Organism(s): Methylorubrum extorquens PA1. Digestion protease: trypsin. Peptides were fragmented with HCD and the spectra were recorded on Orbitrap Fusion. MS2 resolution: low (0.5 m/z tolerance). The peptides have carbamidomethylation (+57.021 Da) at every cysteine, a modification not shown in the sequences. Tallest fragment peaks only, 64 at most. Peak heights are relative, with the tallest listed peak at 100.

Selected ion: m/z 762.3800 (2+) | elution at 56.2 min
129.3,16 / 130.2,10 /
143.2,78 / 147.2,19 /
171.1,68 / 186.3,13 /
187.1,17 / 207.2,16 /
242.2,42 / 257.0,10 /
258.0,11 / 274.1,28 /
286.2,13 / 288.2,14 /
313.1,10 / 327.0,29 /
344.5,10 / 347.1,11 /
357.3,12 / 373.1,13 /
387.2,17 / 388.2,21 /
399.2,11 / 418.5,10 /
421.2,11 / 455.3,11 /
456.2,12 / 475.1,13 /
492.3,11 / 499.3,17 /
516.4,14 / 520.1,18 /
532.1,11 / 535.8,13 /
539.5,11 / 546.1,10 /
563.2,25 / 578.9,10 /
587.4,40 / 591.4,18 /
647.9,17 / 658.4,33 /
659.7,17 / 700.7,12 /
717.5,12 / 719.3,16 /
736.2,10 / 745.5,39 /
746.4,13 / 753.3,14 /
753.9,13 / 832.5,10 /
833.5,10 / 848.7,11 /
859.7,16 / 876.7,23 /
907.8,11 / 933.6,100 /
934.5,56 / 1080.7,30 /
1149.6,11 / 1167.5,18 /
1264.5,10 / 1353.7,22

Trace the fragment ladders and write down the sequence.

Neutral mass 1522.745 Da (precursor m/z 762.3800, 2+).

y series from the C-terminal end, starting value H2O + H+ (19.018):
y1 147.2: +128.2 = K/Q
y3 388.2: +241.0 = perhaps K/Q + L/I (order unknown)
y4 516.4: +128.2 = K/Q
y5 587.4: +71.0 = A
y6 658.4: +71.0 = A
y7 745.5: +87.1 = S
y8 876.7: +131.2 = M
y9 933.6: +56.9 = G
y10 1080.7: +147.1 = F
y11 1167.5: +86.8 = S
y? 1353.7: +186.2 = perhaps W, or A + D, or E + G, or S + V (order unknown)
Between the last y ion and the whole peptide (MH+): 170.1 = perhaps A + V, or G + L/I (order unknown)

b ladder, read from the N-terminal end, beginning with a proton (1.007):
b2 171.1: +170.1 = perhaps A + V, or G + L/I (order unknown)
b3 242.2: +71.1 = A
b4 357.3: +115.1 = D
b6 591.4: +234.1 = perhaps A + Y, or F + S, or H + P, or M(+15.99) + S (order unknown)

Result: <170.1>ADSFGMSAA(K/Q)<241.0>(K/Q), incomplete where a mass is shown.

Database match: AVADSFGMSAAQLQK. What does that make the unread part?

170.1 Da is AV, whose residues add up to 170.106.
241.0 Da is LQ, whose residues add up to 241.143.
Peptide mass: 1522.745 Da (calculated).

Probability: 0.99
Assigned peaks: 147.2 (y1), 388.2 (y3), 516.4 (y4), 587.4 (y5), 658.4 (y6), 745.5 (y7), 876.7 (y8), 933.6 (y9), 1080.7 (y10), 1167.5 (y11), 1353.7 (y13), 171.1 (b2), 242.2 (b3), 357.3 (b4), 591.4 (b6), 1149.6 (y11-H2O), 143.2 (a2), 563.2 (a6), 746.4 (y7 iso1), 934.5 (y9 iso1)